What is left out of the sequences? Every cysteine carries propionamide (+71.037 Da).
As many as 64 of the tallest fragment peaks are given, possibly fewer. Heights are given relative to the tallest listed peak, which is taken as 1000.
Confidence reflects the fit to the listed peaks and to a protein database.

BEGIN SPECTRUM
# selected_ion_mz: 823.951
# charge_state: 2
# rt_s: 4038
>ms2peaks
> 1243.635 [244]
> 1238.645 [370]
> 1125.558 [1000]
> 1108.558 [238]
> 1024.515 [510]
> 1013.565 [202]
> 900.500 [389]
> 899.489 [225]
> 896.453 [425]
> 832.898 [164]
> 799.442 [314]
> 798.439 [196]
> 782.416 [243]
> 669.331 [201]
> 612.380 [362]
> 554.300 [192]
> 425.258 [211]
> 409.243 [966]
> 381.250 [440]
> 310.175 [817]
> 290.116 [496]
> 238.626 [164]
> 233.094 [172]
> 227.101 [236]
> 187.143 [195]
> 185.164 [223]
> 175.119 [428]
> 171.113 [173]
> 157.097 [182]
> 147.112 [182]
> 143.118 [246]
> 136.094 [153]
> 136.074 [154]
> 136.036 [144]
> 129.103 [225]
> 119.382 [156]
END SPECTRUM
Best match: [Gln->pyro-Glu]-QVVVITQNIDELHR, 90%
Molecular formula: C72H119N21O23
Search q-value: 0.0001
Source protein: NAD-dependent protein deacylase sirtuin-5, mitochondrial (SIRT5, Q3ZBQ0)
Protein positions: 134-147
Taxon: Bos taurus
Measured neutral mass: 1645.887 Da
Assigned peaks:
y1+: 175.119
y3+: 425.258
y4+: 554.300
y5+: 669.331
y6+: 782.416
y7+: 896.453
y8+: 1024.515
y9+: 1125.558
y10+: 1238.645
b3+: 310.175
b4+: 409.243
a4+: 381.250
Probably mixed in: TMGIDDLTGEPLVQR, 2+, precursor 822.92. Ions: b2+ 233.094, b3+ 290.116, y5+ 612.380, y7+ 798.439, y8+ 899.489

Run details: organism=Bos taurus. Sample conditions: strain: German Holstein; material: kidney cortex and medulla; medium: total mixed ration, 15% crude protein. The digest was prepared with trypsin. Data were collected on Q Exactive HF.